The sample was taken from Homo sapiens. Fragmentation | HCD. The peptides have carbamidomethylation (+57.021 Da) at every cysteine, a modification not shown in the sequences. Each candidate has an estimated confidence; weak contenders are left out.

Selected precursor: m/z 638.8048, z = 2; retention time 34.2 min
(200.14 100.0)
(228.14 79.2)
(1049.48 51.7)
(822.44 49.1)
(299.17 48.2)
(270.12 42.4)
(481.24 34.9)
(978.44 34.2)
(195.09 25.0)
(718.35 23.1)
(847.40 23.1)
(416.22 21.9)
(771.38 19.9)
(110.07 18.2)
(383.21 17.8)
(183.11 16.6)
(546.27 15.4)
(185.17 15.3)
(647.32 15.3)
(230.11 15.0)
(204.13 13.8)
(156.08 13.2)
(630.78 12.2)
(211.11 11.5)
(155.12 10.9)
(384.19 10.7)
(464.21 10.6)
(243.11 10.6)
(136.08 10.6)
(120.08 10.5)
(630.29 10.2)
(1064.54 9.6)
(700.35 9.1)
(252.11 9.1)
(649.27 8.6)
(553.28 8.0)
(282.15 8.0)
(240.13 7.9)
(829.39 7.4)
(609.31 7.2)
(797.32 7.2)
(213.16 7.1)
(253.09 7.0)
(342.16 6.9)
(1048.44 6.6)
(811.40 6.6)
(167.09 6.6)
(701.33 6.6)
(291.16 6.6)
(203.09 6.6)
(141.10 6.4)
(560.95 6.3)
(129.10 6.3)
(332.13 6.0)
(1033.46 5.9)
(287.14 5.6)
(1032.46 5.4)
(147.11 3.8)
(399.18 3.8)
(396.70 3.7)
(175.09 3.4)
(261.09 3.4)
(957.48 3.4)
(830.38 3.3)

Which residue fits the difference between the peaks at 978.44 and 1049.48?
Difference 71.04, in line with alanine (A) (residue mass 71.04).

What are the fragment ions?
156.08 is y(1), 270.12 is y(2), 383.21 is y(3), 546.27 is y(4), 647.32 is y(5), 718.35 is y(6), 847.40 is y(7), 978.44 is y(8), 1049.48 is y(9), 228.14 is b(2), 299.17 is b(3), 630.29 is b(6), 252.11 is y(2)-H2O, 253.09 is y(2)-NH3, 700.35 is y(6)-H2O, 701.33 is y(6)-NH3, 829.39 is y(7)-H2O, 1032.46 is y(9)-NH3, 211.11 is b(2)-NH3, 282.15 is b(3)-NH3, 200.14 is a(2), 175.09 is int. AM-CO, 203.09 is int. AM, 261.09 is int. ME, 332.13 is int. AME, 110.07 is immonium H, 136.08 is immonium Y, 1033.46 is y(9)-NH3 13C

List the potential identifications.
NLAMEATYINH (0.99)